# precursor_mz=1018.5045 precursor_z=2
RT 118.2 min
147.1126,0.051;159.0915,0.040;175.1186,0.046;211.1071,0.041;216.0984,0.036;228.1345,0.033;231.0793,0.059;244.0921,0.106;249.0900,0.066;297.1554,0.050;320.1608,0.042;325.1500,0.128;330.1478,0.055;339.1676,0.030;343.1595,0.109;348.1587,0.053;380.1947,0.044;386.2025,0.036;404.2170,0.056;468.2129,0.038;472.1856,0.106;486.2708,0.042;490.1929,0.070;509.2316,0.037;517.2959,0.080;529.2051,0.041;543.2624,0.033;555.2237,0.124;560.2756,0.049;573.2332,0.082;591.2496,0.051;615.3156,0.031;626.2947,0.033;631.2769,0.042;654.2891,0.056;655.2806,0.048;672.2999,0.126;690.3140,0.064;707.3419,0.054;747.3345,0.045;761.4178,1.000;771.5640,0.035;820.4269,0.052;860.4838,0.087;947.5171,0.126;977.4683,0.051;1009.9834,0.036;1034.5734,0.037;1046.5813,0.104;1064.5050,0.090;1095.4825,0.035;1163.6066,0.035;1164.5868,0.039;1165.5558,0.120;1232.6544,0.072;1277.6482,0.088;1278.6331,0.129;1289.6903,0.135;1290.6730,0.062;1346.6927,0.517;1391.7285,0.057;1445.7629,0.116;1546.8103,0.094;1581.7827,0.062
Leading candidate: ENVM[+15.9949]TVGGGEVSVPFLQEK
Est. probability: 0.99
Other contenders: none in contention
Mods: oxidation on M4; Chemical formula: C88H142N22O31S; Monoisotopic mass: 2034.9932 Da; Bond coverage: 14 of 18; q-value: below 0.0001; Order taken from the database: E1-N2, G9-E10, P14-F15, Q17-E18
Peak labels: {"761.4178": "y6", "1346.6927": "y13", "1289.6903": "y12", "325.1500": "b3-H2O", "947.5171": "y8", "672.2999": "b6-H2O", "1445.7629": "y14", "343.1595": "b3", "244.0921": "b2", "472.1856": "b4-H2O", "1046.5813": "y9", "1546.8103": "y15", "860.4838": "y7", "573.2332": "b5-H2O", "517.2959": "y4", "1232.6544": "y11", "490.1929": "b4", "249.0900": "M[+15.9949]T internal", "690.3140": "b6", "231.0793": "M[+15.9949]T-H2O internal", "404.2170": "y3", "330.1478": "VM[+15.9949]T-H2O internal", "348.1587": "VM[+15.9949]T internal", "591.2496": "b5", "147.1126": "y1", "747.3345": "b7", "486.2708": "PFLQ internal", "1009.9834": "precursor-NH3++", "216.0984": "a2", "386.2025": "y3-H2O", "615.3156": "PFLQE internal"}

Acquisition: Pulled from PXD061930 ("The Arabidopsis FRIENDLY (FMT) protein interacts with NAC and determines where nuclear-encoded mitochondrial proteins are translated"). organism=Arabidopsis thaliana. The study asks which proteins are near the Arabidopsis FRIENDLY (FMT) protein during translation, using TurboID proximity labelling. Seedlings expressing Turbo-FMT or the Turbo-YFP control were labelled with biotin, with or without prior cycloheximide to block translation. Biotinylated proteins were purified and identified by LC-MS/MS. Experimental condition: material: seedlings; time: 8 days growth, 6 h biotin labelling; medium: liquid medium; extract: streptavidin-purified biotinylated proteins, on-bead trypsin digest. Protein digestion was performed with trypsin. The experiment used Q Exactive Plus as its mass spectrometer.